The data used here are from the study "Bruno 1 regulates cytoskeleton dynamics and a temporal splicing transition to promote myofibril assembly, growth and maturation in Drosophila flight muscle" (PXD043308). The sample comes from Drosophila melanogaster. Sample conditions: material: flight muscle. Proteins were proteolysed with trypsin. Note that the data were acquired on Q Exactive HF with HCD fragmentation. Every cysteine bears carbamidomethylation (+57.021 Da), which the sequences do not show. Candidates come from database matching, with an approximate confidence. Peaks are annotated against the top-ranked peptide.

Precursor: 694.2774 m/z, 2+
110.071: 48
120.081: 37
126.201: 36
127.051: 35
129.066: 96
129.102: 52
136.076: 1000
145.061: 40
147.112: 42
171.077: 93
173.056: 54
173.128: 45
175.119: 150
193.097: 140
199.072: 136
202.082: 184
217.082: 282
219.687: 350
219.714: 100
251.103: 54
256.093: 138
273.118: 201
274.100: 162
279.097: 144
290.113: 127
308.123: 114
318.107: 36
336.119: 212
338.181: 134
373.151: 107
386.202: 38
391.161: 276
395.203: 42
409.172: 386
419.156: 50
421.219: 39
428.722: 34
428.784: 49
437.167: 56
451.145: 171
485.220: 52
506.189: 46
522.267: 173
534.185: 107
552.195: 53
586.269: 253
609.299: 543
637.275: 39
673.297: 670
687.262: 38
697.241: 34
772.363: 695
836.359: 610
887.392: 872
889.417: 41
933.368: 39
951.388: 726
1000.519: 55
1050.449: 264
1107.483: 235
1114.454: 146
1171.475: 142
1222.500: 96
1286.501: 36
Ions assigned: imm Y at 136.076 | internal N(+0.98)G-CO at 145.061 | internal N(+0.98)G at 173.056 | y1+ at 175.119 | b2-H2O+ at 199.072 | b2+ at 217.082 | internal YS at 251.103 | b3-H2O+ at 256.093 | b3+ at 274.100 | internal YD at 279.097 | internal N(+0.98)GY at 336.119 | y2+ at 338.181 | a4+ at 409.172 | b4-H2O+ at 419.156 | y3-CH4SO+ at 421.219 | b4+ at 437.167 | internal N(+0.98)GYD at 451.145 | y3+ at 485.220 | y4-CH4SO+ at 522.267 | b5-H2O+ at 534.185 | b5+ at 552.195 | y4+ at 586.269 | y5-CH4SO+ at 609.299 | y5+ at 673.297 | b6-H2O+ at 697.241 | y6-CH4SO+ at 772.363 | y6+ at 836.359 | y7-CH4SO+ at 887.392 | y7-H2O+ at 933.368 | y7+ at 951.388 | y8-CH4SO+ at 1050.449 | y8+ at 1114.454 | y9+ at 1171.475 | y10-CH4SO+ at 1222.500 | y10+ at 1286.501
Possible peptides:
* TN(+0.98)GYDYSTM(+15.99)YR | confident
Mods: deamidation on N2 and oxidation on M9
Molecular formula: C59H82N14O23S
Monoisotopic mass: 1386.5398 Da
Error: +0.3 ppm
Observed mass: 1386.540 Da
Order not fixed by the main ion series: none